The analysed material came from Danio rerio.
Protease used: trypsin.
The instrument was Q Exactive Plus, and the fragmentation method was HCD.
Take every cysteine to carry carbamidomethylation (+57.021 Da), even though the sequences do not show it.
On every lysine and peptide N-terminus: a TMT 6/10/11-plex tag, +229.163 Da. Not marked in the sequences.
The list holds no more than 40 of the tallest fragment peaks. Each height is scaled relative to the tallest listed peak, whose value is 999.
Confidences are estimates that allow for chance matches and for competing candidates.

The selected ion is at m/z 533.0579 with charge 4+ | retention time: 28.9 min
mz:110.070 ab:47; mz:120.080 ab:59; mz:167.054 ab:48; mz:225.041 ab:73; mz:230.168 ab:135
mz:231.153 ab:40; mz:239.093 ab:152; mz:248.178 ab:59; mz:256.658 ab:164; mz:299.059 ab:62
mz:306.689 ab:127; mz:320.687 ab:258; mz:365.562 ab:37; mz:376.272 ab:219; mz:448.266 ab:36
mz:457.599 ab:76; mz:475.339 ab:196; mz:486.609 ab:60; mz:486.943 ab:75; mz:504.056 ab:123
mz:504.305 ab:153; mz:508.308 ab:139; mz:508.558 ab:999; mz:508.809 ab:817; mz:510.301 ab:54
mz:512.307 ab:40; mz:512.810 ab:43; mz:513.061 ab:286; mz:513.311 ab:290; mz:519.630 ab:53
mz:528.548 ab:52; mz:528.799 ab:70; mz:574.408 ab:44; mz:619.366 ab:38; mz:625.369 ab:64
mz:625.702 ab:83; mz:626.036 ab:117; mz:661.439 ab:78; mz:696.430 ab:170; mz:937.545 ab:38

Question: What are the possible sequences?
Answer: RGS[+79.9663]QPKFESVVK (secure, 99%)

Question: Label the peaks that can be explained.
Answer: y1 (376.272); y2 (475.339); y3 (574.408); y4 (661.439); y6 (937.545); y8^2 (696.430); b3-H3PO4 (512.307); b3-H3PO4^2 (256.658); b4-H3PO4^2 (320.687); p-H3PO4^4 (508.558); p-H2O^4 (528.548); p-NH3^4 (528.799); immonium F (120.080); cleaved tag (230.168); p-H3PO4^4 iso1 (508.809)